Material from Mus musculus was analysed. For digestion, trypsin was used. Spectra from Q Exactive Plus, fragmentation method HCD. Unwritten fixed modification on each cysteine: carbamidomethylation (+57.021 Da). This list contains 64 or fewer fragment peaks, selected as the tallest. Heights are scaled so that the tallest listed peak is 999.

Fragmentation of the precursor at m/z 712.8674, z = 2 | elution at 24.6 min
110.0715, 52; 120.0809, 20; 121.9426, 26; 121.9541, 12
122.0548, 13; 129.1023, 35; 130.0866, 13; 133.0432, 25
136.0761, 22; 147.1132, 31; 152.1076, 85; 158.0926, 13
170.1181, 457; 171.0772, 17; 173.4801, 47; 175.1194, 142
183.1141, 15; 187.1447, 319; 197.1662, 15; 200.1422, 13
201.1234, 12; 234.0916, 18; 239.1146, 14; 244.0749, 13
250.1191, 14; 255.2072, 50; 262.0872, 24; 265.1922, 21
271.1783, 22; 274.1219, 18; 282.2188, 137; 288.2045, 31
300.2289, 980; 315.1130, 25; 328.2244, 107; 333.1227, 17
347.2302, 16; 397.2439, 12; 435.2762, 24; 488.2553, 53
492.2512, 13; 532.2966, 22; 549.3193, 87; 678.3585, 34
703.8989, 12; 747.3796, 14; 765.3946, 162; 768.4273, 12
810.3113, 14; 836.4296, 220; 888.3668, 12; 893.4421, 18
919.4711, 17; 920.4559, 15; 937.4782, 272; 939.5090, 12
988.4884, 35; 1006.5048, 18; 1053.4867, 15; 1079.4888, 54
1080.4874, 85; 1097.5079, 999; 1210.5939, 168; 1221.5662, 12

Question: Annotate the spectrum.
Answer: y9 (1097.5079) | a2 (300.2289) | a1 (187.1447) | y8 (937.4782) | y7 (836.4296) | y10 (1210.5939) | y6 (765.3946) | y1 (175.1194) | b2 (328.2244) | y4 (549.3193) | y9-NH3 (1080.4874) | y9-H2O (1079.4888) | b3 (488.2553) | y5 (678.3585) | y2 (288.2045) | int. CTA-H2O (315.1130) | C(cam) immonium (133.0432) | y3 (435.2762) | int. CT (262.0872) | y2-NH3 (271.1783) | F immonium (120.0809) | int. CT-CO (234.0916) | int. IC (274.1219) | y8-H2O (919.4711) | int. CTA (333.1227) | y8-NH3 (920.4559) | b6 (747.3796) | y1-NH3 (158.0926) | int. CT-H2O (244.0749)

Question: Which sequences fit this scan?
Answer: K(+86.04)ICTASENFLR 90%

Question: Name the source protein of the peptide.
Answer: Neuronal membrane glycoprotein M6-a (Gpm6a, P35802), residues 190 to 200.

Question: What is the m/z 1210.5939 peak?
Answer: The peak at m/z 1210.5939 belongs to y10, i.e. the last 10 residues (ICTASENFLR), charge 1+.

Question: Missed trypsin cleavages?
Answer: No missed sites.

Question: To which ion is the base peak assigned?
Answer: The peak at m/z 1097.5079 is assigned to y9, which represents the last 9 residues (CTASENFLR), charge 1+.